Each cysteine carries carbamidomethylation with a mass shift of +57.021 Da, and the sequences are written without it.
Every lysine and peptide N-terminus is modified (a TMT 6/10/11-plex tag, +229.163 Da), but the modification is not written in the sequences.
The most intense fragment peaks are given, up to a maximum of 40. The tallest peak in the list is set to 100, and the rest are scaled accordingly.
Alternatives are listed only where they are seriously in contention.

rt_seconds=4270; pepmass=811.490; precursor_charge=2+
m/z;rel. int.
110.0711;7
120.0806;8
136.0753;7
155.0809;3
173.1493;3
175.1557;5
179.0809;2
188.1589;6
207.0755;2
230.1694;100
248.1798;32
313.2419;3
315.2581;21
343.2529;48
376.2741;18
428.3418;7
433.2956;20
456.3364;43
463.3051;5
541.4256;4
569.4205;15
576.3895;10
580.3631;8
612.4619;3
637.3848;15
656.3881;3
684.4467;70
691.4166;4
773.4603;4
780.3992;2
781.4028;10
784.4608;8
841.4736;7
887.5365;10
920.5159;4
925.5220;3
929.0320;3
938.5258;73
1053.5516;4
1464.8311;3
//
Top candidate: LLLDPGFGFGK (confident)
Calculated monoisotopic mass: 1620.9645 Da | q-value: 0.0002 | Neutral mass: 1620.965 Da | Order taken from the database: G6-F7
Annotation:
230.1694: whole tag
938.5258: y7
684.4467: b4
343.2529: b1
456.3364: b2
315.2581: a1
433.2956: y2
376.2741: y1
569.4205: b3
637.3848: y4
120.0806: immonium F
580.3631: y3
841.4736: y6
428.3418: a2
541.4256: a3
1053.5516: y8
155.0809: int PG

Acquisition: Protease used: trypsin.